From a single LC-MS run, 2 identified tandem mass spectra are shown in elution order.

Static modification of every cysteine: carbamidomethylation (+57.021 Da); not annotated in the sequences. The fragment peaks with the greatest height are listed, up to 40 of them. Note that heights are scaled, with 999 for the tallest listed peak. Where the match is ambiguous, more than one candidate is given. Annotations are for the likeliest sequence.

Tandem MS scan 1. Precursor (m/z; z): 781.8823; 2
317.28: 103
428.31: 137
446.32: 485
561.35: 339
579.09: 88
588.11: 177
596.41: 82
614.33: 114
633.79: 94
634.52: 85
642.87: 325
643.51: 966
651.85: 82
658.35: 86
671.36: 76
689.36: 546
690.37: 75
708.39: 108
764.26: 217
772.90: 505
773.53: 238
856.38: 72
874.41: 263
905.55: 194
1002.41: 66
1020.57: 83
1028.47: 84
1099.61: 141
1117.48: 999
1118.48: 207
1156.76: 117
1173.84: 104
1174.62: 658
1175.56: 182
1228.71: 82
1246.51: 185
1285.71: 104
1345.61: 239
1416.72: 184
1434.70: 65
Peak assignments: y3 317.28, y4 446.32, y5 561.35, y6 689.36, y8 905.55, y9 1020.57, y10 1117.48, y11 1174.62, y11++ 588.11, y12++ 651.85, y13++ 708.39, b6 658.35, b8 874.41, b11 1246.51, b12 1345.61, b13 1416.72, y6-H2O 671.36, y12-NH3 1285.71, y12-H2O++ 642.87, b8-H2O 856.38, b4-H2O or y4-H2O 428.31, y10-H2O or b10-H2O 1099.61, parent-H2O++ 772.90, y6 13C 690.37, y10 13C 1118.48, y11 13C 1175.56
Best match: FLQGPDTDKN(deam)EVAK
Estimated confidence: 95%
Monoisotopic mass: 1561.7624 Da; Bond coverage: 12 of 13

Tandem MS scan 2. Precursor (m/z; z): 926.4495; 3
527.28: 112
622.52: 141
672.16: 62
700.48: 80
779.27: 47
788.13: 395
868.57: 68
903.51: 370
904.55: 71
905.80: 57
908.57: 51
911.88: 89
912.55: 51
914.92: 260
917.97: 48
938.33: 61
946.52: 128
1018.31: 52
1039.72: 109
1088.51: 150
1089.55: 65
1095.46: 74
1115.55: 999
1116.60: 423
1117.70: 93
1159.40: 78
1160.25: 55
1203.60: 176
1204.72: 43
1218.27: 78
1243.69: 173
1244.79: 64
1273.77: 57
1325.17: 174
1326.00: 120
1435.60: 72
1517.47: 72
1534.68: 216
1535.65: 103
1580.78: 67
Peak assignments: y5 527.28, y9 903.51, y11 1115.55, y12 1243.69, y12++ 622.52, y13++ 672.16, y15++ 788.13, y18++ 946.52, y20++ 1039.72, y25++ 1325.17, b6 700.48, b10 1088.51, b11 1203.60, b13 1435.60, b14 1534.68, b24++ 1273.77, y9 13C 904.55, b10 13C 1089.55, y11 13C 1116.60, b11 13C 1204.72, y12 13C 1244.79, b14 13C 1535.65
Best match: KSQVQESVSN(deam)DTMVKPDSSTTPTPGR
Estimated confidence: 85%
Monoisotopic mass: 2776.3185 Da; Bond coverage: 11 of 25

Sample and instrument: The sample derives from Arabidopsis thaliana. The study examines autophosphorylation sites of recombinant Arabidopsis phototropin2 (Phot2). Wild-type Phot2 or a kinase-dead derivative (Phot2-DN) was incubated with ATP under different conditions, such as blue light or darkness, and then analysed for phosphorylation. Sample conditions: material: recombinant phototropin2 protein; genotype: kinase-dead Phot2 (Phot2-DN). Cleaved with trypsin. How were the spectra acquired? On LTQ Orbitrap, using CID. Fragment m/z values are accurate only to about 0.5.